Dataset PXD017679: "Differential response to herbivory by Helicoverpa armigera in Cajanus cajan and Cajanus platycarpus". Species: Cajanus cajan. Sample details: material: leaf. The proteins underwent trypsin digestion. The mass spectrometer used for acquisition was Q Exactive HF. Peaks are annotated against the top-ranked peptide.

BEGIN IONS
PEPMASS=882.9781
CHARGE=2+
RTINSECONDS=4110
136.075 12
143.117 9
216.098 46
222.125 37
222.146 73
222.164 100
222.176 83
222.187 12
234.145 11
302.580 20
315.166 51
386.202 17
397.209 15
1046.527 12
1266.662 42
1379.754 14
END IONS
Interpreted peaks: y2 +SK 234.15, y3 +Y 397.21, y12 1266.66, y13 +I 1379.75, b2 +TN 216.10, b3 +V 315.17, b4 +A 386.20, immonium Y 136.08
Leading candidate: TNVAISVQTGAQVVYSK [strong]
Calculated mass: 1763.9418 Da; Precursor error: -0.1 ppm; Matched intensity: 38%; Observed mass: 1763.942 Da; Residues whose order the peaks leave open: T1-N2, S6-V14, S16-K17